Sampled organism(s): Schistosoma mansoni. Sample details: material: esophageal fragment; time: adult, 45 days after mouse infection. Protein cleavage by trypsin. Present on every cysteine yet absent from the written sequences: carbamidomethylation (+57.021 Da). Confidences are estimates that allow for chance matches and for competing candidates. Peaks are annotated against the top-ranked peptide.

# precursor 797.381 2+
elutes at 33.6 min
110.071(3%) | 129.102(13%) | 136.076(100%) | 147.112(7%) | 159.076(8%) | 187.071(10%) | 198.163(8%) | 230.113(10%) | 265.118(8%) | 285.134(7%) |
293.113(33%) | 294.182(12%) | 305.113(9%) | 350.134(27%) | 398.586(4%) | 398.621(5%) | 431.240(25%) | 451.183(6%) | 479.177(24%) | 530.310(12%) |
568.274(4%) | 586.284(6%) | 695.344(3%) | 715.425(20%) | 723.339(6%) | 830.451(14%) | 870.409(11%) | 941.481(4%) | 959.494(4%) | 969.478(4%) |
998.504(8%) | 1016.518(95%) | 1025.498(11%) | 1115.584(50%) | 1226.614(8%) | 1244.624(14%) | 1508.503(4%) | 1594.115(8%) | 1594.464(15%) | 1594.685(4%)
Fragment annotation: 147.112 is y1 | 294.182 is y2 | 431.240 is y3 | 530.310 is y4 | 715.425 is y6 | 830.451 is y7 | 959.494 is y8 | 1016.518 is y9 | 1115.584 is y10 | 1244.624 is y11 | 187.071 is b2 | 350.134 is b3 | 479.177 is b4 | 129.102 is y1-18 | 941.481 is y8-18 | 998.504 is y9-18 | 1226.614 is y11-18 | 695.344 is y12-18^2+ | 159.076 is a2 | 451.183 is a4 | 265.118 is int. YE-28 | 285.134 is int. HF | 293.113 is int. YE | 110.071 is immonium H | 136.076 is immonium Y
Possible peptides: {"DAYEVGEDGKVHFK": 0.99}
Mods: none; Elemental formula: C71H104N18O24; Theoretical neutral mass: 1592.7471 Da; Cleavages seen: 11 of 13; Observed mass: 1592.747 Da; Order not fixed by the main ion series: D1-A2, G9-K10